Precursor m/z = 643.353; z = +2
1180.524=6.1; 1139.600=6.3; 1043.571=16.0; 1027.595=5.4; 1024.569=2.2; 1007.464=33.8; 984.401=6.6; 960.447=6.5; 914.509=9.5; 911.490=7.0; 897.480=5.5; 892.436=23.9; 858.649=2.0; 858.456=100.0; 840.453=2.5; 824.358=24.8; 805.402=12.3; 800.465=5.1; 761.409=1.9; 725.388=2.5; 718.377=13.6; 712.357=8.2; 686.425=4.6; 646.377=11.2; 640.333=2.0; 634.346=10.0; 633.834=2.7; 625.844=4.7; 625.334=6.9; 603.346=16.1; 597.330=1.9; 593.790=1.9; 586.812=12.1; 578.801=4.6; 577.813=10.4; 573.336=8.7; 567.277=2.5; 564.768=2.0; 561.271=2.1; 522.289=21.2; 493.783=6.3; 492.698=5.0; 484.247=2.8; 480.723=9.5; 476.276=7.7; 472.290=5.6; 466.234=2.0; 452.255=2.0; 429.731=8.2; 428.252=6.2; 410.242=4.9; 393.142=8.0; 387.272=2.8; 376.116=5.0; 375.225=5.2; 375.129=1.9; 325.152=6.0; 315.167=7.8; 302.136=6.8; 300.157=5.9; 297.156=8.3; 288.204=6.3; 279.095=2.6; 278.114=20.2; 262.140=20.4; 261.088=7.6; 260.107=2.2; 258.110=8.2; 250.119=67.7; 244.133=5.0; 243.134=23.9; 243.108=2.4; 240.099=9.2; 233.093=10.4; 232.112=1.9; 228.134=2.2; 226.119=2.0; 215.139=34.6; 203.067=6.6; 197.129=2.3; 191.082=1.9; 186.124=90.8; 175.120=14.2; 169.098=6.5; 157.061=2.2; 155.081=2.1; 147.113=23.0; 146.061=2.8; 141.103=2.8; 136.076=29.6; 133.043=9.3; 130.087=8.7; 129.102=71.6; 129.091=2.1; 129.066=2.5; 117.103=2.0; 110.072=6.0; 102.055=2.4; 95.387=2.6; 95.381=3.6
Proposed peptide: LEGKPDGLTIDK, probability 99%
Explained intensity: 43%
Bonds covered: 10 of 11
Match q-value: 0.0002
Taxon: Psylliodes chrysocephalus
Measured neutral mass: 1284.691 Da
Order not fixed by the main ion series: G7-L8
Marked peaks:
* 102.055 = Imm-E
* 129.102 = y1-H2O
* 130.087 = y1-NH3
* 147.113 = y1
* 215.139 = a2
* 243.134 = b2
* 244.133 = y2-H2O
* 262.140 = y2
* 297.156 = int EGK-H2O
* 300.157 = b3
* 315.167 = int EGK
* 375.225 = y3
* 410.242 = b4-H2O
* 428.252 = b4
* 429.731 = y8^2
* 476.276 = y4
* 493.783 = y9^2
* 522.289 = y10^2
* 577.813 = y11-H2O^2
* 586.812 = y11^2
* 597.330 = int PDGLTI
* 634.346 = prec-H2O^2
* 640.333 = b6
* 646.377 = y6
* 761.409 = y7
* 840.453 = y8-H2O
* 858.456 = y8
* 911.490 = b9
* 1024.569 = b10
* 1043.571 = y10
* 1139.600 = b11

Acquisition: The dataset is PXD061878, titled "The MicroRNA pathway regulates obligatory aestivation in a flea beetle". Sample species: Psylliodes chrysocephalus. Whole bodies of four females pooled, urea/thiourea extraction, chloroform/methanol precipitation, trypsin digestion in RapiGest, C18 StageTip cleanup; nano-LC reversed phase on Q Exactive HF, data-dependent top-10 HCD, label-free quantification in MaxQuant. The sample: material: whole body, adult females (pool of 4). Protease used: trypsin. Tandem mass spectra were obtained by HCD.